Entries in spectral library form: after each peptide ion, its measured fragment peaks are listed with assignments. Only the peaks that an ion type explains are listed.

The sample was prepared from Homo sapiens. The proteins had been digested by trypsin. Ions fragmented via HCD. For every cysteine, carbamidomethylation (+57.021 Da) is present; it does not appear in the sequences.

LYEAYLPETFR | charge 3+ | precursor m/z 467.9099
102.056  5% (immonium E)
120.082  20% (immonium F)
136.076  63% (immonium Y)
175.120  12% (y1)
199.109  12% (int. PE-CO)
201.088  7% (int. EA)
207.114  4% (int. AY-CO)
227.104  10% (int. PE)
235.108  7% (int. AY)
249.161  27% (a2)
265.120  4% (int. YE-CO)
277.156  22% (b2)
293.115  10% (int. YE)
316.165  6% (y5-H2O 2+)
325.170  44% (y5 2+)
346.142  4% (int. YEA-H2O)
348.194  6% (int. AYL)
364.152  29% (int. YEA)
406.199  15% (b3)
423.237  33% (y3)
449.242  4% (a4)
477.236  23% (b4)
534.272  7% (y4-H2O)
552.280  32% (y4)
612.306  7% (a5)
631.321  5% (y5-H2O)
632.312  6% (y5-NH3)
640.298  7% (b5)
649.333  100% (y5)
762.417  4% (y6)
Confidence: 0.99

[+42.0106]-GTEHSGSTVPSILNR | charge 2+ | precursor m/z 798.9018
110.071  100% (immonium H)
175.119  19% (y1)
201.124  10% (int. TV)
225.098  13% (int. HS)
267.109  9% (int. EH)
289.162  13% (y2)
439.193  11% (a4)
467.186  31% (b4)
526.221  8% (a5)
554.219  17% (b5)
625.335  9% (y12-H2O 2+)
634.340  19% (y12 2+)
682.390  8% (y6-NH3)
699.414  58% (y6)
789.894  12% (p-H2O 2+)
790.393  13% (p-NH3 2+)
880.381  10% (b9-H2O)
899.533  11% (y8)
986.567  10% (y9)
1043.583  43% (y10)
1130.615  56% (y11)
1267.670  8% (y12)
Confidence: 0.99